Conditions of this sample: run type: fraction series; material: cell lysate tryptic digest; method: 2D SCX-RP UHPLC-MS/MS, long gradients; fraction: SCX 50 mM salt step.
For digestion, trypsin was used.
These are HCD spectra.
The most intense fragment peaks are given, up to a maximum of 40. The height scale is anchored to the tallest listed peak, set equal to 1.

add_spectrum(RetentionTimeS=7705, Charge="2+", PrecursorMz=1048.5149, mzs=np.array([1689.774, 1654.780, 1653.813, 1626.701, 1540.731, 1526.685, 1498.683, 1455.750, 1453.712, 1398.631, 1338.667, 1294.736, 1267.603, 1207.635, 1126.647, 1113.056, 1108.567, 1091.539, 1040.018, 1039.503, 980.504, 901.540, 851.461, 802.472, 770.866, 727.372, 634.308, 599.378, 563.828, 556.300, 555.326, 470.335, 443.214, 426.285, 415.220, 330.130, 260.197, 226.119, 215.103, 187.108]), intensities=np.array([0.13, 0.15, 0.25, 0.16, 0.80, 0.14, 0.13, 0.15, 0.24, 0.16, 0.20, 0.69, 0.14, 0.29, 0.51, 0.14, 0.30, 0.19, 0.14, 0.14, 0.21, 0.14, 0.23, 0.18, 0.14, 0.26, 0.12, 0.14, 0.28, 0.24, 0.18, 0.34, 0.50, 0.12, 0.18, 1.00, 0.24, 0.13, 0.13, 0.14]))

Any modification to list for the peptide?
Yes; deamidation on N1.

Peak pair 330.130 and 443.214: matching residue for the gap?
Difference 113.084, in line with leucine or isoleucine (L/I) (residue mass 113.084).

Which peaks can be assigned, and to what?
260.197 -> y2 +LK, 470.335 -> y4 +PI, 599.378 -> y5 +E, 851.461 -> y7 +HD, 980.504 -> y8 +E, 1108.567 -> y9 +Q, 1207.635 -> y10 +V, 1338.667 -> y11 +M, 1453.712 -> y12 +D, 1540.731 -> y13 +S, 770.866 -> y13 2+, 1653.813 -> y14 +L, 215.103 -> b2 +N[Deamidated]V, 330.130 -> b3 +D, 443.214 -> b4 +L, 556.300 -> b5 +L, 1626.701 -> b14, 1091.539 -> y9-NH3, 187.108 -> a2, 415.220 -> a4, 1039.503 -> precursor-H2O 2+

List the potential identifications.
1. N[Deamidated]VDLLSDMVQEHDEPILK (99%)